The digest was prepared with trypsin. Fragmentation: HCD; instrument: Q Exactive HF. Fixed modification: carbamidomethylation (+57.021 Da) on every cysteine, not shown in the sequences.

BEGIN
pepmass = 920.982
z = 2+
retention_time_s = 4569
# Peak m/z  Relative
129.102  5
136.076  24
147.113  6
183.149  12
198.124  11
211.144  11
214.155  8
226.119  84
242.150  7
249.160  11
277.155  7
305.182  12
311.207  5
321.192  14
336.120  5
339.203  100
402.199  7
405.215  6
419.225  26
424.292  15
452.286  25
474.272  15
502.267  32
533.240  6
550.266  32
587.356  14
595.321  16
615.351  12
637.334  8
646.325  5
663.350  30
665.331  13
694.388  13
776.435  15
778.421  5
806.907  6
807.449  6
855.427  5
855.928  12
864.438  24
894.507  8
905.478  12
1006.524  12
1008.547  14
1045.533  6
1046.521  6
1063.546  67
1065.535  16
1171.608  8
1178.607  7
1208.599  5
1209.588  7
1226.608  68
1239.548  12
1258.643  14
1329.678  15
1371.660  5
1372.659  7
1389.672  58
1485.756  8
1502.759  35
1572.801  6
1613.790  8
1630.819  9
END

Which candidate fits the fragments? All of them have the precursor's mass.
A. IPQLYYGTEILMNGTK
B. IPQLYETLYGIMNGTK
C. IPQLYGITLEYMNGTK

The answer is A, IPQLYYGTEILMNGTK. Matching the b and y ions to the spectrum gives 21 for A, 15 for B and 13 for C.

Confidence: 0.99
Peak labels: 339.203 b3, 226.119 int PQ, 1226.608 y11, 1063.546 y10, 1389.672 y12, 1502.759 y13, 502.267 int PQLY, 550.266 y5, 663.350 y6, 419.225 y4, 452.286 b4, 136.076 Imm-Y, 864.438 y15++, 1065.535 b9, 776.435 y7, 424.292 a4, 587.356 a5, 321.192 b3-H2O, 665.331 int PQLYY, 615.351 b5, 855.928 y15-NH3++, 905.478 y8, 1006.524 y9, 305.182 y3, 183.149 a2, 211.144 b2, 198.124 int PQ-CO, 249.160 int LY-CO, 1630.819 y14, 1613.790 y14-NH3, 214.155 int QL-CO, 1209.588 y11-NH3, 242.150 int QL, 277.155 int LY, 1372.659 y12-NH3, 1178.607 b10, 402.199 y4-NH3, 1046.521 y10-NH3, 405.215 int QLY, 806.907 y14-H2O++, 147.113 y1, 533.240 y5-NH3, 1045.533 y10-H2O, 778.421 b6, 855.427 y15-H2O++, 646.325 y6-NH3, 311.207 a3, 1208.599 y11-H2O, 1371.660 y12-H2O, 129.102 y1-H2O